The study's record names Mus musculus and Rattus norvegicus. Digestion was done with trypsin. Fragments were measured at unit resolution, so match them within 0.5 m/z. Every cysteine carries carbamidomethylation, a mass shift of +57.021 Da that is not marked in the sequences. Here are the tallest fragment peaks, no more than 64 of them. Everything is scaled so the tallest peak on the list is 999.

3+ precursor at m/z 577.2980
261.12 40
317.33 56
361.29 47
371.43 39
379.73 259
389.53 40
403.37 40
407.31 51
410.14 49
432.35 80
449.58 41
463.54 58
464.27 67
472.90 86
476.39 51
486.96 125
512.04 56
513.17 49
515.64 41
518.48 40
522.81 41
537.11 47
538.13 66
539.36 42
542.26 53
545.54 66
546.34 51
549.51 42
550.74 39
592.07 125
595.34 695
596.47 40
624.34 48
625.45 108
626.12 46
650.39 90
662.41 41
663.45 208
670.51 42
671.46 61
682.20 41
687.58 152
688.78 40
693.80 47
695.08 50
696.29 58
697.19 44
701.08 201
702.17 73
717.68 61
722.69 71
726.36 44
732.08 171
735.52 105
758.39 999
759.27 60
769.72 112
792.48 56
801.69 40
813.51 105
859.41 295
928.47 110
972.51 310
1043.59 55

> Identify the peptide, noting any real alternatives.
LFQGQLS[Formyl]GLYYDGLK, 0.90

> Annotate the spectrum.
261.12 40 b2
317.33 56 y3
361.29 47 a3
371.43 39 none
379.73 259 y6²⁺
389.53 40 none
403.37 40 none
407.31 51 none
410.14 49 none
432.35 80 y4
449.58 41 none
463.54 58 none
464.27 67 none
472.90 86 none
476.39 51 none
486.96 125 b9²⁺
512.04 56 none
513.17 49 none
515.64 41 none
518.48 40 none
522.81 41 none
537.11 47 none
538.13 66 none
539.36 42 none
542.26 53 none
545.54 66 none
546.34 51 none
549.51 42 none
550.74 39 none
592.07 125 none
595.34 695 y5
596.47 40 y5 13C
624.34 48 none
625.45 108 none
626.12 46 none
650.39 90 none
662.41 41 none
663.45 208 none
670.51 42 none
671.46 61 y12²⁺
682.20 41 none
687.58 152 none
688.78 40 none
693.80 47 none
695.08 50 none
696.29 58 none
697.19 44 none
701.08 201 none
702.17 73 none
717.68 61 none
722.69 71 none
726.36 44 none
732.08 171 none
735.52 105 y13²⁺
758.39 999 y6
759.27 60 y6 13C
769.72 112 none
792.48 56 b14²⁺
801.69 40 none
813.51 105 none
859.41 295 b8
928.47 110 y8
972.51 310 b9
1043.59 55 y9

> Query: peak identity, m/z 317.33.
The identity of the m/z 317.33 peak is y3: the last 3 residues (GLK), charge 1+.

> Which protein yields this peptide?
Neurexin-3 (Nrxn3, Q6P9K9, Mus musculus), residues 1258 to 1272 (shared; other genes: 3).

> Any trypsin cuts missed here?
There are none.